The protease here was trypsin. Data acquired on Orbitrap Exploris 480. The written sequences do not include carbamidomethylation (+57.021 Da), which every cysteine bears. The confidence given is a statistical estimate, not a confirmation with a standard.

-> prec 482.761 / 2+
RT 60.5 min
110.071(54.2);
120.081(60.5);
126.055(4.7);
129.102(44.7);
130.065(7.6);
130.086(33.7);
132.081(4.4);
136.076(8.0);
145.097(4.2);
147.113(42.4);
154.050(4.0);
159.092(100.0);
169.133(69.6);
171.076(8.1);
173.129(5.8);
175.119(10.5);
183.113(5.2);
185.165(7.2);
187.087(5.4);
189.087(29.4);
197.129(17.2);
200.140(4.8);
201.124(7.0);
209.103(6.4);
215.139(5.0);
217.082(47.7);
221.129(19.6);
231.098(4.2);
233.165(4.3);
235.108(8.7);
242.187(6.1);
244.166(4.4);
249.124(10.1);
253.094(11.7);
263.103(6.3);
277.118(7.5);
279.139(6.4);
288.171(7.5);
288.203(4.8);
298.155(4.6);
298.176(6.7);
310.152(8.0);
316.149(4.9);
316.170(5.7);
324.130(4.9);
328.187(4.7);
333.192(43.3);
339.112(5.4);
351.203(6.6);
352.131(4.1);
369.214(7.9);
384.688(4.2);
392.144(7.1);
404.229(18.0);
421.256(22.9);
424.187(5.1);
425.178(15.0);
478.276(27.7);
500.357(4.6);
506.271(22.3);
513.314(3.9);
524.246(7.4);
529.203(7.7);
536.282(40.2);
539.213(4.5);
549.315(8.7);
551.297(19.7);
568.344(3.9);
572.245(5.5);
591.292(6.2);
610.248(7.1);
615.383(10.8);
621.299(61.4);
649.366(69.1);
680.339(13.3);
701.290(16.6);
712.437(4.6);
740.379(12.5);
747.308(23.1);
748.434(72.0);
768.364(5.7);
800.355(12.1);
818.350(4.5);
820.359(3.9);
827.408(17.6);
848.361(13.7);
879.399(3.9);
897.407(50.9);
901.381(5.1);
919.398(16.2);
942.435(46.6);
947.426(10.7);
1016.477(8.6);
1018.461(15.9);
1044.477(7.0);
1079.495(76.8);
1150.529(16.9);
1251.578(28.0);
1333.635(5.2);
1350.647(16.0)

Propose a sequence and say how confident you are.
  SEVLDVFR	98%

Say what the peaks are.
120.081 is imm. F, 175.119 is y1, 189.087 is a2, 217.082 is b2, 316.149 is b3, 328.187 is internal VLD, 404.229 is y3-NH3, 421.256 is y3, 536.282 is y4, 649.366 is y5, 748.434 is y6